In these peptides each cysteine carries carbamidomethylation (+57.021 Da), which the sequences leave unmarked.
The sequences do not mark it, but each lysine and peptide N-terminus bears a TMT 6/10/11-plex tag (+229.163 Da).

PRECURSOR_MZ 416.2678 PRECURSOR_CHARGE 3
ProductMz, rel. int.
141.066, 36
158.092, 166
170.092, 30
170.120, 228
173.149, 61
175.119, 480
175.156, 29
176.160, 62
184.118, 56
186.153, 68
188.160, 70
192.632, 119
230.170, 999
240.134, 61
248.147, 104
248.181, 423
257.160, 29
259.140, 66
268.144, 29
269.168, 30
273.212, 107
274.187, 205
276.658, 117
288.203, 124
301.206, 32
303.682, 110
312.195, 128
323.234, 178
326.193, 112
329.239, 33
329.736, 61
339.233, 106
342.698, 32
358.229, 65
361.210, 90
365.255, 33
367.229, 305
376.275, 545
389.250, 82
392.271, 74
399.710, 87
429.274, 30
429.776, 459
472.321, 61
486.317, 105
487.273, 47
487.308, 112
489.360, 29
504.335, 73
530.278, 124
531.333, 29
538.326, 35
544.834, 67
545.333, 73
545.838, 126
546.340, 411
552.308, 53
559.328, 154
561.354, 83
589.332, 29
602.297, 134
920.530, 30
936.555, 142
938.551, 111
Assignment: AKAEITR - very likely, 95%
Chemical formula: C49[13C]8H101N13[15N]2O15
Monoisotopic mass: 1245.7811 Da
Error: +0.4 ppm
Backbone bonds with an ion: 6 of 6
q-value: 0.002
Taxon: Homo sapiens
Order not fixed by the main ion series: none
Marked peaks: 158.092 -> y1-17; 175.119 -> y1; 230.170 -> intact tag; 259.140 -> y2-17; 273.212 -> a1; 301.206 -> b1; 329.736 -> b2(2+); 365.255 -> b3(2+); 389.250 -> y3; 429.776 -> b4(2+); 486.317 -> b5(2+); 589.332 -> y5

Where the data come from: organism=Homo sapiens. The sample: material: lung tissue; clinical group: never-smoker lung adenocarcinoma without EGFR or ALK alteration; extract: tryptic peptides, high-pH reversed-phase fraction, global proteome; fraction: 6. The proteins were cleaved with trypsin. The mass spectrometer used was Q Exactive, with HCD as the fragmentation method.